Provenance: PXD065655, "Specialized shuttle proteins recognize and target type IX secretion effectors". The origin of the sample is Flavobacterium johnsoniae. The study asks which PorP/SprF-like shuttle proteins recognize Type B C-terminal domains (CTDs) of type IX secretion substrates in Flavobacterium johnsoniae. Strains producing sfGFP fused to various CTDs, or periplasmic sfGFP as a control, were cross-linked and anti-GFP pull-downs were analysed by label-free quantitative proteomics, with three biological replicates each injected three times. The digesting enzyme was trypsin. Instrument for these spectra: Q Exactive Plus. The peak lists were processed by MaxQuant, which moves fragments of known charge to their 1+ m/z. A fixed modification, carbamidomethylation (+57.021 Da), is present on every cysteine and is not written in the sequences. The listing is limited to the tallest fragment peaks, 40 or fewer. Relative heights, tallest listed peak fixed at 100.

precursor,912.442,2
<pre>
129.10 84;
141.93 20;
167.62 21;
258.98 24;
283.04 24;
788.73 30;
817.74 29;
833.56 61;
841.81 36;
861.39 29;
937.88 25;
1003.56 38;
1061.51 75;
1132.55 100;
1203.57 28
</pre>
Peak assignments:
861.39 → y8
1061.51 → y10
1132.55 → y11
1203.57 → y12
Candidate sequences:
- KYEAEAATVTEAVNGDR	90%
Modifications: none
Calculated monoisotopic mass: 1822.8697 Da
Matched intensity: 37%
Bond coverage: 4 of 16
Neutral mass: 1822.869 Da